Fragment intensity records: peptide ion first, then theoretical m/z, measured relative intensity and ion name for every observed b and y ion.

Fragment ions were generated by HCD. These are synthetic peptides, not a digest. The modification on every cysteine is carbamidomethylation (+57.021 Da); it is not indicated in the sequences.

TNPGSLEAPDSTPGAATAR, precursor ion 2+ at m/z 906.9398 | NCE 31
175.119	79	y1
216.098	108	b2
370.172	24	b4
418.241	27	y4
457.204	20	b5
522.259	21	y11(2+)
570.288	46	b6
643.352	225	y7
699.331	54	b7
744.400	42	y8
770.368	70	b8
799.394	501	y17(2+)
831.432	183	y9
946.459	30	y10
1043.512	999	y11
1114.549	384	y12
1243.591	242	y13
1356.675	88	y14
1443.707	49	y15
1500.729	29	y16
1597.782	50	y17

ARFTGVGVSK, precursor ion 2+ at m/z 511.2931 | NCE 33
147.113	329	y1
228.146	34	b2
234.145	799	y2
316.679	15	b6(2+)
333.213	45	y3
345.190	24	b7(2+)
375.214	10	b3
390.235	113	y4
438.240	35	b9(2+)
475.775	11	y9(2+)
476.262	29	b4
533.283	133	b5
546.325	30	y6
632.352	182	b6
647.372	41	y7
689.373	999	b7
788.441	565	b8
794.441	78	y8
875.473	220	b9

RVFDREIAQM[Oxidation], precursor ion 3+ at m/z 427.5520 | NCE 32
166.053	774	y1
256.177	48	b2
294.112	13	y2
337.690	608	b5(2+)
402.212	924	b6(2+)
403.245	19	b3
458.754	760	b7(2+)
494.272	999	b8(2+)
518.272	216	b4
558.301	364	b9(2+)
674.373	19	b5
803.416	13	b6
916.500	20	b7
987.537	17	b8

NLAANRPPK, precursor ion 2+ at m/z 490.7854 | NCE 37
147.113	40	y1
228.134	290	b2
244.166	50	y2
299.171	111	b3
341.218	160	y3
341.703	21	y6(2+)
377.222	75	y7(2+)
433.764	29	y8(2+)
497.319	36	y4
611.362	179	y5
640.353	22	b6
682.399	513	y6
737.405	38	b7
753.437	999	y7
866.521	24	y8

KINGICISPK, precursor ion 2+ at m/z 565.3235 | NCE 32
147.113	133	y1
242.186	110	b2
244.166	651	y2
331.198	269	y3
343.686	21	b6(2+)
356.229	29	b3
443.744	29	b8(2+)
444.282	43	y4
444.734	10	y8(2+)
492.271	10	b9(2+)
526.335	67	b5
604.312	182	y5
686.365	73	b6
717.396	61	y6
774.418	247	y7
799.449	79	b7
886.482	198	b8
888.461	999	y8
983.534	22	b9
1001.545	424	y9

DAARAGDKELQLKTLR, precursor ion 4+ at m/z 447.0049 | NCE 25
175.119	27	y1
187.071	111	b2
195.129	11	y3(2+)
207.608	4	b4(2+)
243.127	4	b5(2+)
258.108	5	b3
259.176	28	y4(2+)
271.638	6	b6(2+)
288.203	21	y2
315.719	23	y5(2+)
329.151	4	b7(2+)
376.908	135	y9(3+)
379.748	13	y6(2+)
385.863	11	b11(3+)
389.251	184	y3
393.199	11	b8(2+)
414.210	9	b4
415.250	32	y10(3+)
434.258	27	y11(3+)
436.290	107	y7(2+)
457.720	40	b9(2+)
457.937	14	y12(3+)
499.939	9	b14(3+)
500.811	168	y8(2+)
509.970	57	y13(3+)
514.262	18	b10(2+)
517.346	79	y4
533.649	999	y14(3+)
537.634	6	b15(3+)
542.268	26	b6
557.328	173	y15(3+)
564.859	39	y9(2+)
578.291	43	b11(2+)
622.372	12	y10(2+)
630.430	34	y5
634.833	27	b12(2+)
650.883	9	y11(2+)
657.295	68	b7
686.401	8	y12(2+)
698.881	10	b13(2+)
758.488	11	y6
785.390	6	b8

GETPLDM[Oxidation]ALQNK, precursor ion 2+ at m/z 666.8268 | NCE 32
147.113	62	y1
187.071	490	b2
261.156	202	y2
288.119	143	b3
360.689	3	y6(2+)
385.172	7	b4
389.214	113	y3
418.203	3	y7(2+)
474.745	25	y8(2+)
498.256	9	b5
502.298	100	y4
523.271	999	y9(2+)
573.336	95	y5
573.795	156	y10(2+)
720.371	108	y6
760.318	4	b7
831.355	7	b8
835.398	297	y7
944.439	7	b9
948.482	147	y8
1045.535	327	y9
1146.582	26	y10

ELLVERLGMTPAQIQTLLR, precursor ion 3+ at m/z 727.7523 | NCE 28
175.119	180	y1
243.134	351	b2
288.203	89	y2
356.218	88	b3
502.335	199	y4
520.317	924	y9(2+)
570.840	228	y10(2+)
630.393	530	y5
743.477	369	y6
799.464	127	y14(2+)
863.985	490	y15(2+)
871.536	385	y7
913.519	839	y16(2+)
942.573	198	y8
970.062	999	y17(2+)
1039.626	781	y9
1041.576	240	b9
1140.674	102	y10
1142.624	450	b10
1310.714	166	b12
1438.772	85	b13

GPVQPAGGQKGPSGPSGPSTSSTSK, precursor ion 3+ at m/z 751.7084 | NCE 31
147.113	18	y1
155.081	333	b2
254.150	272	b3
335.193	34	y3
382.208	183	b4
397.698	12	y8(2+)
422.225	30	y4
426.209	5	y9(2+)
479.261	8	b5
509.257	52	y5
518.251	30	y11(2+)
546.762	7	y12(2+)
550.298	10	b6
607.320	5	b7
610.304	31	y6
638.804	16	y14(2+)
667.315	23	y15(2+)
697.336	9	y7
731.363	48	y16(2+)
794.389	72	y8
795.392	28	y17(2+)
823.903	24	y18(2+)
851.411	62	y9
852.413	120	y19(2+)
887.932	78	y20(2+)
936.458	999	y21(2+)
938.443	28	y10
1000.488	24	y22(2+)
1035.495	67	y11
1050.022	14	y23(2+)
1092.517	50	y12
1179.549	23	y13
1276.602	66	y14
1333.623	121	y15
1461.718	27	y16

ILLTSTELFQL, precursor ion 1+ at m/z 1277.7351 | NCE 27
227.175	141	b2
260.160	82	y2
340.259	105	b3
441.307	118	b4
629.387	116	b6
758.429	999	b7
871.513	334	b8
1018.582	187	b9
1146.641	700	b10

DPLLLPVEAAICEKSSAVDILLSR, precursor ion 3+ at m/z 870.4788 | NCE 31
175.119	133	y1
262.151	46	y2
326.171	132	b3
439.255	50	b4
488.319	76	y4
552.339	21	b5
594.851	26	y11(2+)
601.403	198	y5
716.430	73	y6
739.388	46	y13(2+)
795.930	26	y14(2+)
815.499	54	y7
831.448	49	y15(2+)
866.967	73	y16(2+)
886.536	47	y8
931.488	76	y17(2+)
973.568	126	y9
981.022	40	y18(2+)
1029.549	999	y19(2+)
1060.600	271	y10
1086.091	163	y20(2+)
1142.633	89	y21(2+)
1174.643	30	b22(2+)
1188.695	102	y11
1199.175	55	y22(2+)
1317.737	46	y12
1477.768	138	y13
1590.852	41	y14

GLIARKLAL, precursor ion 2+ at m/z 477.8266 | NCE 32
132.102	269	y1
171.113	238	b2
203.139	261	y2
284.197	85	b3
336.232	125	y6(2+)
355.234	27	b4
376.761	259	b7(2+)
392.774	510	y7(2+)
412.279	257	b8(2+)
444.318	29	y4
449.316	111	y8(2+)
511.335	52	b5
600.419	126	y5
639.430	392	b6
671.456	999	y6
752.514	286	b7
784.540	943	y7
823.551	112	b8